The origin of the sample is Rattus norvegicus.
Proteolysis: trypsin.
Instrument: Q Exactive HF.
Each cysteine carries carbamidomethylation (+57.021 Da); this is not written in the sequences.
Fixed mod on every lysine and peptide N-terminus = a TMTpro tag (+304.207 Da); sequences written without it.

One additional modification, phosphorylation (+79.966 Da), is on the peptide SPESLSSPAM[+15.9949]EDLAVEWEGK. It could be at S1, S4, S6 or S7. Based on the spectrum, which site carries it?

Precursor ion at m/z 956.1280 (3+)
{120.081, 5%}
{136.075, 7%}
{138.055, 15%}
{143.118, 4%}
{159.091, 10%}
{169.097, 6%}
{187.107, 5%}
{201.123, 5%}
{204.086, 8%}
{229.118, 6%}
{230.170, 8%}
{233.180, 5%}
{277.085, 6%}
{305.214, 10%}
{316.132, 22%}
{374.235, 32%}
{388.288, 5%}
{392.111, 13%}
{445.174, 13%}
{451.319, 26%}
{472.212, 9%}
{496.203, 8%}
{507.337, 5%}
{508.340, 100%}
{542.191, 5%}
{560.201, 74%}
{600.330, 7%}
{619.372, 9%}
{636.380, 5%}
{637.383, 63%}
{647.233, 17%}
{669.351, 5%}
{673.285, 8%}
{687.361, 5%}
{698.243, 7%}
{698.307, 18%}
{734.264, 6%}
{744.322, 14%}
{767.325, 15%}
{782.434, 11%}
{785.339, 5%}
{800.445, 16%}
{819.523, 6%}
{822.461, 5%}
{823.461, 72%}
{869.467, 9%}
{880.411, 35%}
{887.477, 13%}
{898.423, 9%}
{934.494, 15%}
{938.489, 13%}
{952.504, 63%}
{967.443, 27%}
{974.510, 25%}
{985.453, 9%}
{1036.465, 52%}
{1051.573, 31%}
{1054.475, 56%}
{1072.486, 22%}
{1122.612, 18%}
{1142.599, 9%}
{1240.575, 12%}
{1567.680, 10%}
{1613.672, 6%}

Localization to S1 is in line with b1 at 472.212 and b3 at 698.307; localization to S4 is not. A modification at S1 accounts for b1 at 472.212, b3 at 698.307 and b5 at 898.423, whereas one at S6 does not. The ions b1 at 472.212, b3 at 698.307 and b6 at 985.453 fit S1 and not S7. The modified residue is S1: S[+79.9663]PESLSSPAM[+15.9949]EDLAVEWEGK.

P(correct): 99%
Fragment annotation:
imm(W) 159.09
int(PA) 169.10
int(SL) 201.12
int(DL) 229.12
int(M[+15.9949]E) 277.09
tag ion 305.21
int(PAM[+15.9949]) 316.13
int(M[+15.9949]ED) 392.11
int(EWE) 445.17
y1 451.32
b1 472.21
y2 508.34
int(PAM[+15.9949]ED) 560.20
b3-H3PO4 600.33
y3-H2O 619.37
y3 637.38
int(PAM[+15.9949]EDL) 673.29
b4-H3PO4 687.36
b3 698.31
b4-H2O 767.33
b4 785.34
b5-H3PO4 800.45
y4 823.46
b5-H2O 880.41
b6-H3PO4 887.48
b5 898.42
y5-H2O 934.49
y5 952.50
b6-H2O 967.44
b7-H3PO4 974.51
b6 985.45
y6 1051.57
b7-H2O 1054.48
b7 1072.49
y7 1122.61
b9-H3PO4 1142.60
b9 1240.58
b12-CH4SO 1567.68
b12-H2O 1613.67